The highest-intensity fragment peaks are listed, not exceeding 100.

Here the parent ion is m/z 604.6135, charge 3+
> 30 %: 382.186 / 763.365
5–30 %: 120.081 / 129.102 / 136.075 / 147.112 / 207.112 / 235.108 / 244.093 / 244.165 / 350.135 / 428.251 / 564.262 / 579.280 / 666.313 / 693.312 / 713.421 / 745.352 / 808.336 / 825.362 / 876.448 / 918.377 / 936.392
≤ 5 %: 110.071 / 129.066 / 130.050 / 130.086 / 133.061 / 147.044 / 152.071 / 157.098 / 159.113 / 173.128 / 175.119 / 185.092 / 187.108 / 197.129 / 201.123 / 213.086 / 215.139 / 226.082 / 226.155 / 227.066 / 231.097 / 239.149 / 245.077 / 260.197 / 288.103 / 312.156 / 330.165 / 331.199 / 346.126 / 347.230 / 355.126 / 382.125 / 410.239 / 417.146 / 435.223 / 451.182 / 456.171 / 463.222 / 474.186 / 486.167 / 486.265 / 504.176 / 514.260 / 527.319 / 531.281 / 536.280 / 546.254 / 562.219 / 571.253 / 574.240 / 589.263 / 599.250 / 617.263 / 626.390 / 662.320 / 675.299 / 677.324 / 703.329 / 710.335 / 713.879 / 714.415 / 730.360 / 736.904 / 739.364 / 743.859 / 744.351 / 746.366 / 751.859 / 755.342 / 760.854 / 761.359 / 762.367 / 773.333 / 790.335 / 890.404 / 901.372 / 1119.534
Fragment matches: 147.112: y(1) +K | 260.197: y(2) +L | 347.230: y(3) +S | 579.280: y(5) +CE | 666.313: y(6) +S | 763.365: y(7) +P | 382.186: y(7)++ | 876.448: y(8) +L | 1119.534: y(10) +DQ | 235.108: b(2) +YA | 350.135: b(3) +D | 463.222: b(4) +L | 564.262: b(5) +T | 693.312: b(6) +E | 808.336: b(7) +D | 936.392: b(8) +Q | 129.102: y(1)-H2O | 130.086: y(1)-NH3 | 745.352: y(7)-H2O | 546.254: b(5)-H2O | 675.299: b(6)-H2O | 918.377: b(8)-H2O | 207.112: a(2) | 435.223: a(4) | 157.098: int PS-CO | 173.128: int SL-CO | 185.092: int PS | 197.129: int LT-H2O | 201.123: int SL | 213.086: int TE-H2O | 215.139: int LT | 227.066: int ED-H2O | 231.097: int TE | 244.093: int DQ | 245.077: int ED | 288.103: int PSC | 312.156: int DLT-H2O | 330.165: int DLT | 346.126: int TED | 417.146: int PSCE | 474.186: int TEDQ | 504.176: int PSCES | 617.263: int PSCESL | 136.075: imm Y
Candidate peptides: {"YADLTEDQLPSCESLK": "secure"}
Formula: C77H122N18O30S
Theoretical neutral mass: 1810.8295 Da
Precursor mass error: -6.0 ppm
Explained intensity: 69%
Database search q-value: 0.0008
Precursor neutral mass: 1810.819 Da
Stretches of unproven order: Y1-A2, C12-E13

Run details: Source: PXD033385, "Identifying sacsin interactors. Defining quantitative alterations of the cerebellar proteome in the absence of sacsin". Species in the dataset: Homo sapiens and Mus musculus. Sample details: strain: C57BL/6; material: cerebellum; genotype: wild type; extract: whole tissue lysate (8 M urea); method: Orbitrap Exploris 480. Proteolysis was carried out with trypsin. Fragmentation | HCD.